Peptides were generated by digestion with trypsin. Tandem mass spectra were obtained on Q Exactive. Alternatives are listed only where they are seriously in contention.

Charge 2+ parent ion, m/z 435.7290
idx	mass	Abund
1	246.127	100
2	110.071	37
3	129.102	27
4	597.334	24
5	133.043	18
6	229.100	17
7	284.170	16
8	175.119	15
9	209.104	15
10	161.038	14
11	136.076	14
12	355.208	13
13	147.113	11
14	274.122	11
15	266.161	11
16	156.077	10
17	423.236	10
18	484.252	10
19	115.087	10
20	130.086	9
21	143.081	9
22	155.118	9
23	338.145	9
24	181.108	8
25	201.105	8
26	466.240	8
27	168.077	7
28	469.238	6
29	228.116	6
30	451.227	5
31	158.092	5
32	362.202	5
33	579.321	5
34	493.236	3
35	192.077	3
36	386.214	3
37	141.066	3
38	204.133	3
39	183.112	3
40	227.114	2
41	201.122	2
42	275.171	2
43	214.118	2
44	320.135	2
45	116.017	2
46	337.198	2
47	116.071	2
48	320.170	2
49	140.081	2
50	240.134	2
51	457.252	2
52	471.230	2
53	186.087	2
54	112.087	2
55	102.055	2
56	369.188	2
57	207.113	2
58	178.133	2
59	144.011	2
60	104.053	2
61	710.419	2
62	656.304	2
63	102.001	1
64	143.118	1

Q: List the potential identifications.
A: C[Carbamidomethyl]IIEAHK - confident

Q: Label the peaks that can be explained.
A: immonium E 102.055 | immonium H 110.071 | y1-H2O 129.102 | y1-NH3 130.086 | a1 133.043 | y1 147.113 | internal AH-CO 181.108 | internal AH 209.104 | a2 246.127 | y2-H2O 266.161 | b2 274.122 | y2 284.170 | internal EAH-H2O 320.135 | y3-H2O 337.198 | internal EAH 338.145 | y3 355.208 | internal IEAH 451.227 | y4-H2O 466.240 | y4 484.252 | y5-H2O 579.321 | y5 597.334 | y6 710.419

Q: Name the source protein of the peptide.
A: Orotate phosphoribosyltransferase (ura-5, Q7RVF7), residues 59 to 65.

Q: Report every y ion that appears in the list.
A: y1, y2, y3, y4, y5 and y6.